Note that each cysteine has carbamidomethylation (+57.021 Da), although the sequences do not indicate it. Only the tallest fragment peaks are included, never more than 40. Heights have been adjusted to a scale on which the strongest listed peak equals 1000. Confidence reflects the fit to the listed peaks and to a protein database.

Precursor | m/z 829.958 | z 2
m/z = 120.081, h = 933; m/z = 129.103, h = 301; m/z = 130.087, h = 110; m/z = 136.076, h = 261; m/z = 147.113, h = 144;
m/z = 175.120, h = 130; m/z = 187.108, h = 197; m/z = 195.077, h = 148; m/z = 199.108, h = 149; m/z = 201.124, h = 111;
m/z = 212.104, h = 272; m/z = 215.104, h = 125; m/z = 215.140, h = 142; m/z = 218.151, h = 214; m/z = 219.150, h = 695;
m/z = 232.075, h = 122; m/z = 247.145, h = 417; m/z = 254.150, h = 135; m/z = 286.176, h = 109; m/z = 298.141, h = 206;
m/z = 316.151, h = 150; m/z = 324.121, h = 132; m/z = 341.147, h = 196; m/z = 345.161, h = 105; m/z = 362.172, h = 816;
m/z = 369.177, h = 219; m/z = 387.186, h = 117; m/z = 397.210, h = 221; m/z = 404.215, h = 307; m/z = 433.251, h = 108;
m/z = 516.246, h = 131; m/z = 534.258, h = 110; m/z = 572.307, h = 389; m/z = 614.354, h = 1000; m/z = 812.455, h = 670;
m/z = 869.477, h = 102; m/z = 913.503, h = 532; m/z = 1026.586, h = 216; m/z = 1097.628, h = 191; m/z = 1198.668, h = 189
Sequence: FVDVTAITPTPLGE(+14.02)GK, probability 40%; or another sequence or form, probability 60%
Observed mass: 1657.901 Da
Annotation: imm(F) 120.081, y1-H2O 129.103, y1-NH3 130.087, y1 147.113, y2-NH3 187.108, int(TP) 199.108, int(VT) 201.124, int(VD) 215.104, int(IT) 215.140, a2 219.150, b2 247.145, int(TAI) 286.176, int(DVT-H2O) 298.141, int(DVT) 316.151, b3 362.172, y4-NH3 387.186, int(TPTP) 397.210, y4 404.215, y6 614.354, y8 812.455, y9 913.503, y10 1026.586, y11 1097.628, y12 1198.668

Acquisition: The study covers Candidatus Kuenenia stuttgartensis and Candidatus Brocadia sapporoensis. The sample: material: enrichment culture biomass. The protein sample was treated with trypsin for digestion. Instrument: Q Exactive, HCD.